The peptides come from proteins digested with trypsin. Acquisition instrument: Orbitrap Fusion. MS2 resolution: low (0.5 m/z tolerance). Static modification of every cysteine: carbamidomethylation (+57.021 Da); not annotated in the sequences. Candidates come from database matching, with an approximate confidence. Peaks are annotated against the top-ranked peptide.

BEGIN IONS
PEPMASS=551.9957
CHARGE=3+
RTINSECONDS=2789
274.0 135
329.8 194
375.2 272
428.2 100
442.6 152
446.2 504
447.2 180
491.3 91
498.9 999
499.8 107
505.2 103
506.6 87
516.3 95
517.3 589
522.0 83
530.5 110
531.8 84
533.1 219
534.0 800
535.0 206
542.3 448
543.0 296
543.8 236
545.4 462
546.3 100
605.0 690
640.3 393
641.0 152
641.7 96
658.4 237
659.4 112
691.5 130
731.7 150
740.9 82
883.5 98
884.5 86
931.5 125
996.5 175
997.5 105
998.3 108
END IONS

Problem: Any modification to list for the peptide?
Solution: No.

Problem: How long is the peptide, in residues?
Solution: 16 residues in total.

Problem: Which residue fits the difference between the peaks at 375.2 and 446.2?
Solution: It works out to 71.0, which fits alanine (A) (residue mass 71.0).

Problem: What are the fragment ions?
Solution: [(329.8, "y6++"), (375.2, "y3+"), (428.2, "y12+++ or y4-H2O+"), (446.2, "y4+"), (447.2, "y4+ 13C"), (498.9, "b10++"), (545.4, "y5+"), (546.3, "y5+ 13C"), (605.0, "b12++"), (640.3, "b13++"), (658.4, "y6+"), (659.4, "y6+ 13C"), (740.9, "b15++"), (883.5, "b9+"), (996.5, "b10+"), (997.5, "b10+ 13C")]

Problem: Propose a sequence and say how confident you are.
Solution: MAGLKPDAVIIVATVR, high

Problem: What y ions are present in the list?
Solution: y3, y4, y5 and y6.

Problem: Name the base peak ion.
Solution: The signal at m/z 498.9 corresponds to b10++, namely the first 10 residues (MAGLKPDAVI), charge 2+.

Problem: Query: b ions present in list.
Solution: b9, b10, b12, b13 and b15.

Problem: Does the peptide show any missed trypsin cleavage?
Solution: There are none.